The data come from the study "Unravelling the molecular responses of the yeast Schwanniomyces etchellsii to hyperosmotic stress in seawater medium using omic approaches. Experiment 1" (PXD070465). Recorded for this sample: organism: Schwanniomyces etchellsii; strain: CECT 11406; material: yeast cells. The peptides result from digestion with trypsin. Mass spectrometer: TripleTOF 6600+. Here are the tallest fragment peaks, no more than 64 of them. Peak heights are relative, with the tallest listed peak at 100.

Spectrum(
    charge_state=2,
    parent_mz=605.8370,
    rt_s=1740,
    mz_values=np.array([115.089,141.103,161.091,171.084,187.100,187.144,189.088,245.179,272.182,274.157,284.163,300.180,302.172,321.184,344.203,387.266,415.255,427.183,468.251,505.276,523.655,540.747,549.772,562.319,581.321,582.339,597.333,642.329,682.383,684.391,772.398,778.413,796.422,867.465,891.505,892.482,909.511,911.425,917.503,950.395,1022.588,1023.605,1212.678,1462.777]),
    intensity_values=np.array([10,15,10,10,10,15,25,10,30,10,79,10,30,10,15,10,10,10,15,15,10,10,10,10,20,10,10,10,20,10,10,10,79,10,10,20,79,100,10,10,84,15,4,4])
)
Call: STLINTLFSSK (prob. 99%)
Modified residues: none; Molecular formula: C54H91N13O18; Calculated monoisotopic mass: 1209.6605 Da; Share of listed intensity explained: 56%; Cleavages seen: 7 of 10; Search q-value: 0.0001; Order not shown by the fragments: F8-K11
What each peak is: 468.251 y4, 581.321 y5, 682.383 y6, 796.422 y7, 909.511 y8, 1022.588 y9, 562.319 y10^2, 189.088 b2, 302.172 b3, 415.255 b4, 778.413 y7-18, 891.505 y8-18, 892.482 y8-17, 284.163 b3-18, 161.091 a2, 597.333 parent-17^2